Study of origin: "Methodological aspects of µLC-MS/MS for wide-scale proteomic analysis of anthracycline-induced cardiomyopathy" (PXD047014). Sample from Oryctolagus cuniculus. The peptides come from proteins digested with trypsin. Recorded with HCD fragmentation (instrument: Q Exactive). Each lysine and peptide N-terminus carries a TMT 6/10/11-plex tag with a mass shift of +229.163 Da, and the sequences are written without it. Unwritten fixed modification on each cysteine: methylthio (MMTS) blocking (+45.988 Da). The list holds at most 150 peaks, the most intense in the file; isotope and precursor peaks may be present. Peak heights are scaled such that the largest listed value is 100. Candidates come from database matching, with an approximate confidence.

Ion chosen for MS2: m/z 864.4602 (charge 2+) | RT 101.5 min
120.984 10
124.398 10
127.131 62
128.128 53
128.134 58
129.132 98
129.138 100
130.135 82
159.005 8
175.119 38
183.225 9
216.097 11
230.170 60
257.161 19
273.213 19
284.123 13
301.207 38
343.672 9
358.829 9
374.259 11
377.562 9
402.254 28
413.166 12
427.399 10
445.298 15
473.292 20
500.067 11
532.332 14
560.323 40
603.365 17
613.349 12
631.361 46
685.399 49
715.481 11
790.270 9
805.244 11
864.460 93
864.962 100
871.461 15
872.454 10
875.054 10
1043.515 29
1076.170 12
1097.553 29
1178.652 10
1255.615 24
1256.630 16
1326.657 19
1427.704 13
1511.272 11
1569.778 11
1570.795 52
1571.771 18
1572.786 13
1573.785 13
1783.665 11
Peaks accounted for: 127.13 reporter | 128.13 reporter | 128.13 reporter | 129.13 reporter | 129.14 reporter | 130.14 reporter | 175.12 y1 | 216.10 internal SQ | 230.17 whole tag | 257.16 y2-NH3 | 273.21 a1 | 284.12 internal PEG | 301.21 b1 | 374.26 a2 | 402.25 b2 | 413.17 internal PEGE | 445.30 a3 | 473.29 b3 | 532.33 a4 | 560.32 b4 | 603.37 a5 | 613.35 b5-H2O | 631.36 b5 | 685.40 y6 | 864.46 precursor^2 | 864.96 precursor^2 iso1 | 871.46 y8 | 1043.52 b9 | 1097.55 y10 | 1255.62 y12 | 1256.63 y12 iso1 | 1326.66 b12 | 1427.70 y14
Best candidate: ATASAPEGEPVSQVR (very high, 99%)
Calculated monoisotopic mass: 1726.9053 Da
Mass error: +0.3 ppm
Cleavages seen: 9 of 14
From protein: Apoptosis-inducing factor 1, mitochondrial (AIFM1, G1SIM3)
Protein's organism: Oryctolagus cuniculus
Measured neutral mass: 1726.906 Da